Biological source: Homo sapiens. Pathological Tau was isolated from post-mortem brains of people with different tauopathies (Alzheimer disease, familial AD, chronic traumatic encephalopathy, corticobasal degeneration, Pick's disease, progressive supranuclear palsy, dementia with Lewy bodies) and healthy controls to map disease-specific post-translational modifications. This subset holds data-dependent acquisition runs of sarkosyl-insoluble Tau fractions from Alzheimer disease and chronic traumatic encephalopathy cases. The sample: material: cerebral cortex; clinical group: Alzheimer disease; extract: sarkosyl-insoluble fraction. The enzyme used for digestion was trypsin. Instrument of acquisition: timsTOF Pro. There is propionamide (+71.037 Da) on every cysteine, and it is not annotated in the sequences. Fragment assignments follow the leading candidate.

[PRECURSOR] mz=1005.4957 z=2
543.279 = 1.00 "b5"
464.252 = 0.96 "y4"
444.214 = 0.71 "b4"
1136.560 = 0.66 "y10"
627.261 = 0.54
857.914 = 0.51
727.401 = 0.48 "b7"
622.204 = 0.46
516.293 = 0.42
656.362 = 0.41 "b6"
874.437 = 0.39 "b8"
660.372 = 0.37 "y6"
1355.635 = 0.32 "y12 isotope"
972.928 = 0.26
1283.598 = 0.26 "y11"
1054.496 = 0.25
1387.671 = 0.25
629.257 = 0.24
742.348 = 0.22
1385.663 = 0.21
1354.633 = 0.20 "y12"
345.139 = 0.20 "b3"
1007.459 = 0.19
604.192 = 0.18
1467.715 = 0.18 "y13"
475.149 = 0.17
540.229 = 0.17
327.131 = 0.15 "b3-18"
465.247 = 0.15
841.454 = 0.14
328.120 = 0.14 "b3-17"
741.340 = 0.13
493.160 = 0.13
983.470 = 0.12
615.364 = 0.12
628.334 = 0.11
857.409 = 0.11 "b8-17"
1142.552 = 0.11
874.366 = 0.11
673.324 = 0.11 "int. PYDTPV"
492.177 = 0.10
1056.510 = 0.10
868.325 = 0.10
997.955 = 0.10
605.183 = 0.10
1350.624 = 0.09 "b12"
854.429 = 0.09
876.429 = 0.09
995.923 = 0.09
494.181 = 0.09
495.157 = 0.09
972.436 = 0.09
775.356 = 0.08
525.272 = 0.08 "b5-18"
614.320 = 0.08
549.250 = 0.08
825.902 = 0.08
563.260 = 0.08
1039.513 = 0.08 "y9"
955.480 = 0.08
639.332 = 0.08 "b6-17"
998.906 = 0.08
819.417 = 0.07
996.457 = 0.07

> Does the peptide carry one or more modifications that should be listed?
Yes. To report: oxidation on M8.

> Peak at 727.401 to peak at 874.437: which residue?
Measured gap 147.036 versus residue mass 147.035: a match to methionine (M) with oxidation.

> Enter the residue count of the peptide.
18 residues.

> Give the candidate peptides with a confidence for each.
DTQVVLAM[Oxidation]PYDTPVPGYK, 0.99